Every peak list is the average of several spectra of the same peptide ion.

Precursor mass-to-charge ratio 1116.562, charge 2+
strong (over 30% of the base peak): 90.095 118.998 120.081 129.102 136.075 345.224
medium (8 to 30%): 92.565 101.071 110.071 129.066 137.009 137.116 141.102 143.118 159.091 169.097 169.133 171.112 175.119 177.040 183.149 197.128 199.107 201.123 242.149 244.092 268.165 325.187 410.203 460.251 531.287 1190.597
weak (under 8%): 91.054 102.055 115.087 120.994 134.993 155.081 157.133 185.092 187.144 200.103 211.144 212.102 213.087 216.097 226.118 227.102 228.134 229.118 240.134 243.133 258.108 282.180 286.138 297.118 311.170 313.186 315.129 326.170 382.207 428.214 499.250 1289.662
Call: AGLADAICDLVSTGATLEAN[Deamidated]GLR - secure
Modifications: deamidation on N20 | Formula: C93H158N26O35S | Theoretical neutral mass: 2231.1104 Da | Intensity explained: 27% | Backbone bonds with an ion: 11 of 22 | Order taken from the database: A1-G2, I7-L10, S12-E18, G21-L22
Fragment annotation: 175.119 -> y1; 345.224 -> y3; 460.251 -> y4; 531.287 -> y5; 1190.597 -> y12; 1289.662 -> y13; 129.066 -> b2; 242.149 -> b3; 313.186 -> b4; 428.214 -> b5; 499.250 -> b6; 410.203 -> b5-H2O; 101.071 -> a2; 244.092 -> int AN[Deamidated]G; 258.108 -> int ADA; 286.138 -> int N[Deamidated]GL; 102.055 -> immonium E

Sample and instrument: Organism of origin: Escherichia coli. Which fragmentation method? HCD.